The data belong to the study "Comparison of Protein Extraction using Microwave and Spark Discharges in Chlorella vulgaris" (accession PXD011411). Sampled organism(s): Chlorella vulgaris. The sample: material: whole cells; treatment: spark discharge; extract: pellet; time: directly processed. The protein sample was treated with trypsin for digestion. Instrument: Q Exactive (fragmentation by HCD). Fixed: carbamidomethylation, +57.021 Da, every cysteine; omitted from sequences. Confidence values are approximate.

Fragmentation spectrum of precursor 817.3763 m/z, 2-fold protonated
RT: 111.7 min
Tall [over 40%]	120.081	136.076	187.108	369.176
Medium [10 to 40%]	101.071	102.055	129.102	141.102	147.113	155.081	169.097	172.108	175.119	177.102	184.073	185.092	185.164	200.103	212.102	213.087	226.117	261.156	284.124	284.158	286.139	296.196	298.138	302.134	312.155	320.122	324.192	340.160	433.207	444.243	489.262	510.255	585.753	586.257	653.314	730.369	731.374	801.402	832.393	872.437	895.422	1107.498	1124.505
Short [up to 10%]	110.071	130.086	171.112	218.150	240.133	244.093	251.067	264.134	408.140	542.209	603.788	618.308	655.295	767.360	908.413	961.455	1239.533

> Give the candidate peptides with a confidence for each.
[Gln->pyro-Glu]-QLVADYEDVEEVNK, 90%

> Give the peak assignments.
| m/z | ion |
|---|---|
| 147.113 | y1+ +K |
| 261.156 | y2+ +N |
| 489.262 | y4+ +EV |
| 618.308 | y5+ +E |
| 832.393 | y7+ +DV |
| 961.455 | y8+ +E |
| 1124.505 | y9+ +Y |
| 1239.533 | y10+ +D |
| 324.192 | b3+ +[Gln->pyro-Glu]-QLV |
| 510.255 | b5+ +AD |
| 129.102 | y1-H2O+ |
| 130.086 | y1-NH3+ |
| 1107.498 | y9-NH3+ |
| 296.196 | a3+ |
| 286.139 | int. VAD |
| 408.140 | int. DYE |
| 101.071 | imm(Q) |
| 102.055 | imm(E) |
| 136.076 | imm(Y) |

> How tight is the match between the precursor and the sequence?
Taking 817.3832 as the calculated m/z, the error equals -8.5 ppm.

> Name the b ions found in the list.
b3 and b5.